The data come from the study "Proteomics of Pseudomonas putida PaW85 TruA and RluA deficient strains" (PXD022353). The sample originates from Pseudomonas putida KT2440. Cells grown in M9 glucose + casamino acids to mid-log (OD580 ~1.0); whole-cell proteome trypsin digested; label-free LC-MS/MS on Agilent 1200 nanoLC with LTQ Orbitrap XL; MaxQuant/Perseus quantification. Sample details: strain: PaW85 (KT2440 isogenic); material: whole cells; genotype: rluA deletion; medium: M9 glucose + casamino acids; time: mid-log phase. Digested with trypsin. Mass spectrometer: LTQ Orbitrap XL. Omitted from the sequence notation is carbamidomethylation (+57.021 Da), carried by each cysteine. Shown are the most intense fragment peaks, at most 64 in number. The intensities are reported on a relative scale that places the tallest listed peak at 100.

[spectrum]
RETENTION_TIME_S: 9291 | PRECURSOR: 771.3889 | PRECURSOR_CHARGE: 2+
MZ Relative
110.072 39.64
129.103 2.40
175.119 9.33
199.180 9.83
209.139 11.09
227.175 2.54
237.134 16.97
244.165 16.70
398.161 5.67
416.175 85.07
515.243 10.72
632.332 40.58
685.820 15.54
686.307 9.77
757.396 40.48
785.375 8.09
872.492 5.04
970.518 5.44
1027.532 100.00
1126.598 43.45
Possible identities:
1. MFHVGNVPVWAER [0.99]
PTMs: none
Formula: C71H104N20O17S
Precursor error: +1.5 ppm
Share of listed intensity explained: 89%
Cleavages seen: 7 of 12
From protein: Methionine aminopeptidase (map, Q88MI1)
Location: 111-123
Order not fixed by the main ion series: M1-F2, P8-E12
Fragment ions:
| m/z | ion |
|---|---|
| 110.072 | immonium H |
| 175.119 | y_1 |
| 209.139 | HV-CO internal |
| 237.134 | HV internal |
| 398.161 | b_3-H2O |
| 416.175 | b_3 |
| 515.243 | b_4 |
| 632.332 | y_11(2+) |
| 686.307 | b_6 |
| 757.396 | y_6 |
| 785.375 | b_7 |
| 970.518 | y_8 |
| 1027.532 | y_9 |
| 1126.598 | y_10 |